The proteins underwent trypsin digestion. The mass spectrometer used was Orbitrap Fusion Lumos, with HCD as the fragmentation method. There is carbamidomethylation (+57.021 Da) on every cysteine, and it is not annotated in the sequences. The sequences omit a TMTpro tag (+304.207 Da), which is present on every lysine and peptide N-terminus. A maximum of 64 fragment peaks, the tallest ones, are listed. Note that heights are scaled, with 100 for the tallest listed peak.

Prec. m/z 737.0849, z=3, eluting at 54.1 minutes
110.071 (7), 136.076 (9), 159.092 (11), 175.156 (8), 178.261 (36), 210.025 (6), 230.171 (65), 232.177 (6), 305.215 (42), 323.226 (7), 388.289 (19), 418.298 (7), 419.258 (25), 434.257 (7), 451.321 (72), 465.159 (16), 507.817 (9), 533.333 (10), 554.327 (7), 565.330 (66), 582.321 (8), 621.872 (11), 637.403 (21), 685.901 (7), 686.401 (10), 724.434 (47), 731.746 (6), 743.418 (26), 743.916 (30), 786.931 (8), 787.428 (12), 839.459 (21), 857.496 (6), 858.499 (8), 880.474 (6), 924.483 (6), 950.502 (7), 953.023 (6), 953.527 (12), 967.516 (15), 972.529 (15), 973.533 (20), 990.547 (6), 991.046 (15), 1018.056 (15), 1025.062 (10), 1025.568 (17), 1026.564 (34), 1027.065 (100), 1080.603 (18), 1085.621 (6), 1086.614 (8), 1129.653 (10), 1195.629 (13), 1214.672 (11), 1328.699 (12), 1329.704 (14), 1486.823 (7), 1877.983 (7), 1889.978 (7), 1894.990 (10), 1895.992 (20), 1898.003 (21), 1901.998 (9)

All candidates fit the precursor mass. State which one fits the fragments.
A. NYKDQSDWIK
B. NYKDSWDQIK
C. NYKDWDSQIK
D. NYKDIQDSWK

D = NYKDIQDSWK. Compare the matched b and y ions: 8 for A, 8 for B, 8 for C and 16 for D.

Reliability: near certain
Ion assignments:
451.321 → y1
565.330 → b4^2
724.434 → y3
305.215 → whole tag
743.916 → b7^2 13C
743.418 → b7^2
419.258 → b1
637.403 → y2
839.459 → y4
1080.603 → y6
967.516 → y5
1195.629 → y7
787.428 → b8^2 13C
159.092 → Imm-W
621.872 → b5^2
1129.653 → b4
686.401 → b6^2 13C
507.817 → b3^2
136.076 → Imm-Y
786.931 → b8^2
582.321 → b2
685.901 → b6^2
554.327 → a2